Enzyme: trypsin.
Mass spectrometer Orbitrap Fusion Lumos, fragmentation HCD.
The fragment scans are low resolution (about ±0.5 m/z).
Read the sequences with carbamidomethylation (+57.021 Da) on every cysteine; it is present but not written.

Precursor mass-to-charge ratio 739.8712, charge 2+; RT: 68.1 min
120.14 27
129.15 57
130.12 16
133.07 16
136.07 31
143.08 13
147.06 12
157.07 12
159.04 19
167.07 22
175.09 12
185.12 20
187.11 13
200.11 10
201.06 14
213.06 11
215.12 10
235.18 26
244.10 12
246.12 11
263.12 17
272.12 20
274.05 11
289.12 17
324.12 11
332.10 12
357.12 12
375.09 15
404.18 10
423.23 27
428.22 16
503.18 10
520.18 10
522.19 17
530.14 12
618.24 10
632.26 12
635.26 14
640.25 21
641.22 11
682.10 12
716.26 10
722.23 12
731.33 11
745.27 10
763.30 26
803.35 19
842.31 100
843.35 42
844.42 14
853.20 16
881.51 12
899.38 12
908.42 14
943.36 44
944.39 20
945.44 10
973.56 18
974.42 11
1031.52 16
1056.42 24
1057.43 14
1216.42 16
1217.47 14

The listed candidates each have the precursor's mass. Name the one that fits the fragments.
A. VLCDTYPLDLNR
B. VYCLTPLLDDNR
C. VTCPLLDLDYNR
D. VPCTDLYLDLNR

Option B.

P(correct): 99%
Fragment ions: 175.09 y1 | 289.12 y2 | 404.18 y3 | 632.26 y5 | 745.27 y6 | 842.31 y7 | 943.36 y8 | 1056.42 y9 | 1216.42 y10 | 263.12 b2 | 423.23 b3 | 157.07 y1-H2O | 272.12 y2-NH3 | 716.26 b6-H2O | 235.18 a2 | 136.07 imm Y | 843.35 y7 M+1 | 944.39 y8 M+1 | 1217.47 y10 M+1